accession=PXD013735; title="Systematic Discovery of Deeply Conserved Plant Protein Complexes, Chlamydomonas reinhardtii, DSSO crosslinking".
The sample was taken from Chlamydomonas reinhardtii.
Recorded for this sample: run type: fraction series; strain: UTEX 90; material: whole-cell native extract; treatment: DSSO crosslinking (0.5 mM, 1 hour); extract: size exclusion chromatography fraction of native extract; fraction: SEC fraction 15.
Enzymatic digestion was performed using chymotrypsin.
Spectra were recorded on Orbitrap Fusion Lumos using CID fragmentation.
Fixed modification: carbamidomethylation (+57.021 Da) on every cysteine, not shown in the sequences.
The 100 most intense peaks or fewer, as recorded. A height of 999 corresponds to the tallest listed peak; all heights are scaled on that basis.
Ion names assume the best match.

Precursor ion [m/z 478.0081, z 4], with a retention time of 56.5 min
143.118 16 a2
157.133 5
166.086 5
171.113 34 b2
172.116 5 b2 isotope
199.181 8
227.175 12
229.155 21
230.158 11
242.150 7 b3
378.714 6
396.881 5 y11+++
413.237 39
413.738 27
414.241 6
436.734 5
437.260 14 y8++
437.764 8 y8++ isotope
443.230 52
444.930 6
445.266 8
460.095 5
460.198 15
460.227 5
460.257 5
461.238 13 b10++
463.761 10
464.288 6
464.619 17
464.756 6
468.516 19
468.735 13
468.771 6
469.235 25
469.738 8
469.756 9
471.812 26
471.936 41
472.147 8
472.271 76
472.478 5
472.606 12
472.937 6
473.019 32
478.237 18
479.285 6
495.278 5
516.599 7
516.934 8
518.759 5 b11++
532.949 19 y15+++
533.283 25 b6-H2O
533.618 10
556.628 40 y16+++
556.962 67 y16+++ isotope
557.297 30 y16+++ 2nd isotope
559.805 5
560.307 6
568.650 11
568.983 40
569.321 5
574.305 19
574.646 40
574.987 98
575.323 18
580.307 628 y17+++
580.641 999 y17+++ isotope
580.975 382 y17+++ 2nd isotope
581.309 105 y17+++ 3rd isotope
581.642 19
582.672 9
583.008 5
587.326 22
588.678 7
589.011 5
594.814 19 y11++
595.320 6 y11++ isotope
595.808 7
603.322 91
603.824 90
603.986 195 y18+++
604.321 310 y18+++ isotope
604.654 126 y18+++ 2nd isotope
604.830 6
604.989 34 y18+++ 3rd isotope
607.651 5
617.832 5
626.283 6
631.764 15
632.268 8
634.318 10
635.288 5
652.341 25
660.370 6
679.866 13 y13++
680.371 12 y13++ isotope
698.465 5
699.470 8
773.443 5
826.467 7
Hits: {"VAAATHGLAEDAERIGSKL": "probable"}
PTMs: none
Explained intensity: 72%
Bonds covered: 8 of 18
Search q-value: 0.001
Neutral mass: 1908.003 Da